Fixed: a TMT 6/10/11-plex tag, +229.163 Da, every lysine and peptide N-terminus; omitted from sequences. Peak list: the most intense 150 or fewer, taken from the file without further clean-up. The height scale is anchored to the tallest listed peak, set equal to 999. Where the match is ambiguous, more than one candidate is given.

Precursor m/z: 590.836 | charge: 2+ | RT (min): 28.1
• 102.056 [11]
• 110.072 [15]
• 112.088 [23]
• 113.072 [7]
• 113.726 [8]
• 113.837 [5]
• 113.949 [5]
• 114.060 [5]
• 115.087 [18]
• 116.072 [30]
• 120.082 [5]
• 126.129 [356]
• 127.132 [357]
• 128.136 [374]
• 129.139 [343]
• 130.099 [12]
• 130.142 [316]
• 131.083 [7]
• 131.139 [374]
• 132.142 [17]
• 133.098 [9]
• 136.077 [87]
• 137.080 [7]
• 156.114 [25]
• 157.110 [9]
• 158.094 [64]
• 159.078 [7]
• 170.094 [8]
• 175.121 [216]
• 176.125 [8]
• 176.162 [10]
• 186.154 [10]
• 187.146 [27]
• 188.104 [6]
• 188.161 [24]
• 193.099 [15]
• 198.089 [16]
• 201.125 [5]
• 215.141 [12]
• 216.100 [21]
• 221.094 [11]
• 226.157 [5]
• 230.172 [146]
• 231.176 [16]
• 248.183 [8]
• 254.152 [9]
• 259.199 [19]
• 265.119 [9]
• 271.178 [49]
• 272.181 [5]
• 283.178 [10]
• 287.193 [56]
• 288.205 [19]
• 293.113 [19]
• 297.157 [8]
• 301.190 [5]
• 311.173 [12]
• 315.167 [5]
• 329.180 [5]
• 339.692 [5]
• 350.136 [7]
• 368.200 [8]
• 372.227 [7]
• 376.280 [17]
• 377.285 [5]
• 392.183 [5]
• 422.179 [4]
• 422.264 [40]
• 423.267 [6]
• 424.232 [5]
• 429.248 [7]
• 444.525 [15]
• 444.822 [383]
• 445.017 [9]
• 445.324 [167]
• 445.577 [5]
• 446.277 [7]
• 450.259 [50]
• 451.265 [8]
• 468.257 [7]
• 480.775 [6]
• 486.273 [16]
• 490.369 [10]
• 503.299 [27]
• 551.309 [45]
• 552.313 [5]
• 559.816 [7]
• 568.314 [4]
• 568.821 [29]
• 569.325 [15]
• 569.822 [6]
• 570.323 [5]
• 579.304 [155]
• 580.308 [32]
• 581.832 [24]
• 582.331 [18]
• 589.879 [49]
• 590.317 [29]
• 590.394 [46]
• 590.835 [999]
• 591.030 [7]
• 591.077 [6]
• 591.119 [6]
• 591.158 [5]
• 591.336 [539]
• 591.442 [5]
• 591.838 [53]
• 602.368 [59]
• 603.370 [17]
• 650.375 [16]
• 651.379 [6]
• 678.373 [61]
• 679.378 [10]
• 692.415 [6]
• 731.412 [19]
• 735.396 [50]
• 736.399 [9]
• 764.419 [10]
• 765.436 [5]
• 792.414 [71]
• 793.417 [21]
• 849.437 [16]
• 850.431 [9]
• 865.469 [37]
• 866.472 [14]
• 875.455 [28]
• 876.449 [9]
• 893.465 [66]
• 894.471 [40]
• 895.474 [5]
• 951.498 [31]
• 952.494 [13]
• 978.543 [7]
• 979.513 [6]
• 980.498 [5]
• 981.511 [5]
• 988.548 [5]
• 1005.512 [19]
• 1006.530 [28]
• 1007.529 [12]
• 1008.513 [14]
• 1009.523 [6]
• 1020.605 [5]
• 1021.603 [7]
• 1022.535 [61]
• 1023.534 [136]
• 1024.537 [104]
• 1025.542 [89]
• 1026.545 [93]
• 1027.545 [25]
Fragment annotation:
102.056 → E immonium
112.088 → R-NH3 immonium
126.129 → reporter
127.132 → reporter
128.136 → reporter
129.139 → reporter
130.142 → reporter
131.083 → int. GT-CO
131.139 → reporter
132.142 → reporter isotope
136.077 → Y immonium
137.080 → Y immonium isotope
157.110 → y_1-H2O
158.094 → y_1-NH3
159.078 → int. GT
175.121 → y_1
176.125 → y_1 isotope
187.146 → int. TL-CO
198.089 → int. GGT-H2O
215.141 → int. TL
216.100 → int. GGT
230.172 → tag ion
231.176 → tag ion isotope
259.199 → a_1
271.178 → y_2-NH3
272.181 → y_2-NH3 isotope
287.193 → b_1
288.205 → y_2
315.167 → int. VGGT
372.227 → y_3-NH3
392.183 → int. YEV
422.264 → a_2
423.267 → a_2 isotope
429.248 → y_4-NH3
446.277 → y_4
450.259 → b_2
451.265 → b_2 isotope
486.273 → y_5-NH3
503.299 → y_5
551.309 → a_3
552.313 → a_3 isotope
579.304 → b_3
580.308 → b_3 isotope
581.832 → parent-H2O 2+
582.331 → parent-H2O 2+ isotope
590.835 → parent 2+
602.368 → y_6
603.370 → y_6 isotope
650.375 → a_4
651.379 → a_4 isotope
678.373 → b_4
679.378 → b_4 isotope
731.412 → y_7
735.396 → b_5
736.399 → b_5 isotope
764.419 → a_6
792.414 → b_6
793.417 → b_6 isotope
865.469 → a_7
866.472 → a_7 isotope
875.455 → b_7-H2O
893.465 → b_7
894.471 → b_7 isotope
895.474 → b_7 2nd isotope
988.548 → b_8-H2O
Candidate sequences:
  GYEVGGTLR, 0.99
Modifications: only the fixed ones | Formula: C49[13C]4H86N13[15N]O16 | Calculated mass: 1179.6451 Da | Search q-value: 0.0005 | Neutral mass: 1179.657 Da

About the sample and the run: Digestion: trypsin. Fragmented by HCD.